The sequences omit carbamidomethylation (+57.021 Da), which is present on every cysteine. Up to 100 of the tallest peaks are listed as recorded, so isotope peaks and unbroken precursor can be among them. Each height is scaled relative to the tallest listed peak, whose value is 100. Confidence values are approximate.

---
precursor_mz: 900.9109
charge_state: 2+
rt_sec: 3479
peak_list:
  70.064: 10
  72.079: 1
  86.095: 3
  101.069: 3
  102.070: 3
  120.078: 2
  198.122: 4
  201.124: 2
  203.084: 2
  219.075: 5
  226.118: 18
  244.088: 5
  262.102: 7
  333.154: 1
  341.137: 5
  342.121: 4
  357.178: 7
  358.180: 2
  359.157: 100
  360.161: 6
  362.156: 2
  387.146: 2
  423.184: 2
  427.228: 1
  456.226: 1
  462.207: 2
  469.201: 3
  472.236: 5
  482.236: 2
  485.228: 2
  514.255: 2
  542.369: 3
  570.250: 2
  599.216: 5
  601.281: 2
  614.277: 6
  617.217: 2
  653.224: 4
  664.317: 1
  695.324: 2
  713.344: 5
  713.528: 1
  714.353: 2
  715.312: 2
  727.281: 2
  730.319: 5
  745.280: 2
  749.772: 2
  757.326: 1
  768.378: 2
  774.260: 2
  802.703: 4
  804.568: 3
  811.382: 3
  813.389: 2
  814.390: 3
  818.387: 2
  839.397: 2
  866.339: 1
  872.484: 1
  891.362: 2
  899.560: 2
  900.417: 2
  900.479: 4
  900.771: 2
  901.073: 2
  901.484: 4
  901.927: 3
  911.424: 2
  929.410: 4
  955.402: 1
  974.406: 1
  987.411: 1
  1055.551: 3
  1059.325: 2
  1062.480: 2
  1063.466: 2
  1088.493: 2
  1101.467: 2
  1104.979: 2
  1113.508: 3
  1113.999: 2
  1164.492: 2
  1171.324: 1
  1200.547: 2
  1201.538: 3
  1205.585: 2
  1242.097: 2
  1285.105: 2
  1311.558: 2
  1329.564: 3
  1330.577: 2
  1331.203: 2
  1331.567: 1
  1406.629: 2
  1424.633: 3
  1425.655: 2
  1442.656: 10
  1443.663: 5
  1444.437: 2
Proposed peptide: DLQQEVTDGDVEIPQD (prob. 99%)
PTMs: none
Monoisotopic mass: 1799.8061 Da
Error: +0.6 ppm
Matched intensity: 62%
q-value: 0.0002
Measured neutral mass: 1799.807 Da
Order taken from the database: D1-Q3, G9-D10, Q15-D16
Peak assignments:
mz,ion
70.064,P immonium
72.079,V immonium
86.095,L/I immonium
198.122,int PQ-CO
201.124,a2
226.118,int PQ
244.088,y2-H2O
262.102,y2
342.121,y3-NH3
357.178,b3
358.180,b3 M+1
359.157,y3
360.161,y3 M+1
472.236,y4
485.228,b4
601.281,y5
614.277,b5
695.324,b6-H2O
713.344,b6
714.353,b6 M+1
814.390,b7
911.424,b8-H2O
929.410,b8
987.411,y9
1088.493,y10
1101.467,b10
1200.547,b11
1311.558,b12-H2O
1329.564,b12
1330.577,b12 M+1
1424.633,b13-H2O
1425.655,b13-NH3
1442.656,b13
1443.663,b13 M+1

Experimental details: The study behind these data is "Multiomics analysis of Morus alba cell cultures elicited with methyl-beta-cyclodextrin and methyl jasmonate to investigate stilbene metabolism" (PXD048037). Origin (species): Morus alba. Experimental condition: material: suspension culture cells; extract: total protein, phenol extraction, tryptic digest; treatment: control (unelicited); time: 24 h. Digestion of the proteins employed trypsin. How were the spectra acquired? On 6550 iFunnel Q-TOF LC/MS, using CID.